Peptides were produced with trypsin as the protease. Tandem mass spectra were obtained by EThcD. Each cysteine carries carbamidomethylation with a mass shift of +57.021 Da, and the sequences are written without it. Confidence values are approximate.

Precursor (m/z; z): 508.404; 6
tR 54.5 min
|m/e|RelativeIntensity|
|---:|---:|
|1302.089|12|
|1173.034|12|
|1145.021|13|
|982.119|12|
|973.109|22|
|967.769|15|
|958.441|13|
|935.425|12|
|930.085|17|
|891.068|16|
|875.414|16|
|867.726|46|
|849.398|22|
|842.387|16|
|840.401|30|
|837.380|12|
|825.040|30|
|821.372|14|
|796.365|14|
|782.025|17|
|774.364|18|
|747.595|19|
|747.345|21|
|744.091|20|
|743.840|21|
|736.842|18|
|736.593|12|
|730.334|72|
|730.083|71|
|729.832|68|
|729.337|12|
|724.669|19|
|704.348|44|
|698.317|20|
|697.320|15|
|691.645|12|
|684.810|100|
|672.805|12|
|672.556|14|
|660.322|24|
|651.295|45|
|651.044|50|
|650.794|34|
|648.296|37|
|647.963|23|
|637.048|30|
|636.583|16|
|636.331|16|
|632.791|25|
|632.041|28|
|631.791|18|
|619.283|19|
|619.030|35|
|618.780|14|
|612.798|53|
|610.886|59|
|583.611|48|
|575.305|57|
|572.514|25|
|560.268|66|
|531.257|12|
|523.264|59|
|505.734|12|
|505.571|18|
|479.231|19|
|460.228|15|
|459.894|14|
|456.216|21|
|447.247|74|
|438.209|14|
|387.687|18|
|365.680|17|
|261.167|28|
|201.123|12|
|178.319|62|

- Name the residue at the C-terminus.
  K, lysine.

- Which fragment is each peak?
  459.894 is y(11)+++, 647.963 is y(16)+++, 523.264 is z(4), 660.322 is z(5) +H, 774.364 is z(6) +N, 387.687 is z(6)++, 456.216 is z(7)++ +H, 612.798 is z(10)++ +EAL, 531.257 is z(13)+++ +VMH, 560.268 is z(14)+++ +S, 691.645 is z(17)+++ +FSC, 724.669 is z(18)+++ +V, 479.231 is b(8)++, 261.167 is c(2) +SR, 447.247 is c(3) +W, 575.305 is c(4) +Q, 704.348 is c(5) +E, 875.414 is c(7) +GN, 438.209 is c(7)++, 684.810 is c(11)++, 651.295 is c(16)+++, 796.365 is c(20)+++, 930.085 is c(23)+++ +HYT, 505.571 is precursor-NH3^6, 460.228 is y(11)+++ iso1, 505.734 is precursor-NH3^6 iso1, 648.296 is y(16)+++ iso1

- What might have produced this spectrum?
  - SRWQEGNVFSCSVMHEALHNHYTQK: 99%

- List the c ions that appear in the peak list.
  c2, c3, c4, c5, c7, c11, c16, c20 and c23.

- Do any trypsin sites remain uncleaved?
  The missed-cleavage count is 1, with no cut after R2.

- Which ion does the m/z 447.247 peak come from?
  The signal at m/z 447.247 is annotated c(3): the first 3 residues (SRW), charge 1+.

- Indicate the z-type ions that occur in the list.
  z4, z5, z6, z7, z10, z13, z14, z17 and z18.